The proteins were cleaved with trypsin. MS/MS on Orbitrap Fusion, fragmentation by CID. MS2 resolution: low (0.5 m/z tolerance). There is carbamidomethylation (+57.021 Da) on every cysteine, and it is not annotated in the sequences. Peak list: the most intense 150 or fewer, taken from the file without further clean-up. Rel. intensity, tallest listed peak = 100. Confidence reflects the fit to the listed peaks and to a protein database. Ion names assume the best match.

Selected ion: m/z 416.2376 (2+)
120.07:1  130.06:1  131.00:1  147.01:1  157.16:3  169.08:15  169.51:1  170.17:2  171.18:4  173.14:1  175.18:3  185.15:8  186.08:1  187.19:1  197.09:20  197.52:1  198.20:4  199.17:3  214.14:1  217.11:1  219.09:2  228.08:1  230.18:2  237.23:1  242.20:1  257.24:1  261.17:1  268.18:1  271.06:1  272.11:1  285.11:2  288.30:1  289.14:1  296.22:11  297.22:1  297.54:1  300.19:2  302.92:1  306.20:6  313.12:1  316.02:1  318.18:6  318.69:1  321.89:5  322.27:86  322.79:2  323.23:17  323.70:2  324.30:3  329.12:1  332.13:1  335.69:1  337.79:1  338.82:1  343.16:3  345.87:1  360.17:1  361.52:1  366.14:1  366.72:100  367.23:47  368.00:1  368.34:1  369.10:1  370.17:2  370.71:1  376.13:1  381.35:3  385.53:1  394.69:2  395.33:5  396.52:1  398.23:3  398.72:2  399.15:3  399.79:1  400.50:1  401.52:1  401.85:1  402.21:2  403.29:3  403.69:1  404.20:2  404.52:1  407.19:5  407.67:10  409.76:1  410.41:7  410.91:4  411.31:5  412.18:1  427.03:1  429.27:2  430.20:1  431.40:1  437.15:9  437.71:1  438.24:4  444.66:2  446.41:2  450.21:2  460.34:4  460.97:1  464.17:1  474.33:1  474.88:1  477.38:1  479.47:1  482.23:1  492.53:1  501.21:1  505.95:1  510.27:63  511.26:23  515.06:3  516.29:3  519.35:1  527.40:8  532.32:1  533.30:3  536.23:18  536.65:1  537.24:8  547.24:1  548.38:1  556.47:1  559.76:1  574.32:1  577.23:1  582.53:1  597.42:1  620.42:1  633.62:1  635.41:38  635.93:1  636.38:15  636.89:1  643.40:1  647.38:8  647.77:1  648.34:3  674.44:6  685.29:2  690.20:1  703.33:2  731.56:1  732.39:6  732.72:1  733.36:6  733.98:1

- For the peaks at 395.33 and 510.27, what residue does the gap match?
  The distance between the peaks is 114.94, which fits the residue mass of aspartate (D), 115.03.

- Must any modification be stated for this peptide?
  No, none.

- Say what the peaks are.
  175.18 → y_1 +R
322.27 → y_2 +F
437.15 → y_3 +D
536.23 → y_4 +V
635.41 → y_5 +V
318.18 → y_5²⁺
732.39 → y_6 +P
366.72 → y_6²⁺
197.09 → b_2 +VP
296.22 → b_3 +V
395.33 → b_4 +V
510.27 → b_5 +D
157.16 → y_1-H2O
169.08 → a_2
396.52 → b_4 M+1
511.26 → b_5 M+1

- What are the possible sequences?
  VPVVDFR
Reliability: 0.99

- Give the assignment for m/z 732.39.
  The peak at m/z 732.39 belongs to y_6, i.e. the last 6 residues (PVVDFR), charge 1+.